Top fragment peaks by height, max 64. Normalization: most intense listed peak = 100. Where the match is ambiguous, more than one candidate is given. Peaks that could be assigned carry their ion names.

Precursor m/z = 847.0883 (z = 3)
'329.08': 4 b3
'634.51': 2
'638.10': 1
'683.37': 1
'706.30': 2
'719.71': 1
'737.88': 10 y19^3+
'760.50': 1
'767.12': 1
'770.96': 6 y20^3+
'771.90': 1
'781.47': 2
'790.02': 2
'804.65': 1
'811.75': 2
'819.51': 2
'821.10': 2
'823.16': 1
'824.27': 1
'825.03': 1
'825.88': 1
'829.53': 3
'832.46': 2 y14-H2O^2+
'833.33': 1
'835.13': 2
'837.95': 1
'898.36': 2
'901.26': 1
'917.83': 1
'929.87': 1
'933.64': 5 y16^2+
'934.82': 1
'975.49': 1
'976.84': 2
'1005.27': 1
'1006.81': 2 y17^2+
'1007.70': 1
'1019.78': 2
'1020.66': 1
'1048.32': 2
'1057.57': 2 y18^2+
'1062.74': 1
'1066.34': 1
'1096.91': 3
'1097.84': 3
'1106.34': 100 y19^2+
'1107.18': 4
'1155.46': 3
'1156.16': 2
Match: NDVPTFAIC(+57.02)H(+57.02)GPQILIDTDDLK (prob. 35%)

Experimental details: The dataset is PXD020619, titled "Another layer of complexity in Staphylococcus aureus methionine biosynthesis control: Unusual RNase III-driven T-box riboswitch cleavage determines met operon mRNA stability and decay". The sample was obtained from Staphylococcus aureus subsp. aureus str. Newman. Protease used: trypsin. Fragmentation used: CID. The fragment scans are low resolution (about ±0.5 m/z).